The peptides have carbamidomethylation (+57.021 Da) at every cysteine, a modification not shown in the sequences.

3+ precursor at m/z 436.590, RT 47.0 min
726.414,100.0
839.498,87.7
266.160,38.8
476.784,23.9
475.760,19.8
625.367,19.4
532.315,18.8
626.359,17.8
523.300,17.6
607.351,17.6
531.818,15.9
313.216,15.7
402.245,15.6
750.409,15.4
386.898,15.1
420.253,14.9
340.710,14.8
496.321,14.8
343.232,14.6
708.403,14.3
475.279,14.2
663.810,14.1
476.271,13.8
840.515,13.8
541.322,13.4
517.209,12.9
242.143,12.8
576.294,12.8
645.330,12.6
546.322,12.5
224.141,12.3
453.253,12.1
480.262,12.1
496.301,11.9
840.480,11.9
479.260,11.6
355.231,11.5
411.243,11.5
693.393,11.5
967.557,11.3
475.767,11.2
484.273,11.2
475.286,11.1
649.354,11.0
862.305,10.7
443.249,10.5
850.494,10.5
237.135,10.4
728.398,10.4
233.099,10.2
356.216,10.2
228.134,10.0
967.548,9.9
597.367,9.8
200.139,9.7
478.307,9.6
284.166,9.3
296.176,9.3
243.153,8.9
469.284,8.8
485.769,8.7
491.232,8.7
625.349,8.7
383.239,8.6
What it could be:
1) NILQITEIVHK 99%
Mods: none
Calculated monoisotopic mass: 1306.7609 Da
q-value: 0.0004
Species: Candidatus Lokiarchaeum
Neutral mass: 1306.748 Da
Residues whose order the peaks leave open: V9-K11
What each peak is: 200.139 a2; 228.134 b2; 237.135 VH internal; 266.160 y2-H2O; 383.239 y3; 411.243 y7-H2O++; 420.253 y7++; 443.249 TEIV internal; 475.279 y8-H2O++; 475.767 y8-NH3++; 479.260 EIVH internal; 496.321 y4; 531.818 y9-H2O++; 532.315 y9-NH3++; 597.367 y10++; 607.351 y5-H2O; 625.367 y5; 708.403 y6-H2O; 726.414 y6; 839.498 y7; 967.557 y8

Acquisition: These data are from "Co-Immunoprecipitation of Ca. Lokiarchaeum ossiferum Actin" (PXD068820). The sample originates from Candidatus Lokiarchaeum ossiferum. Proteins were digested with trypsin. Data were collected on timsTOF HT.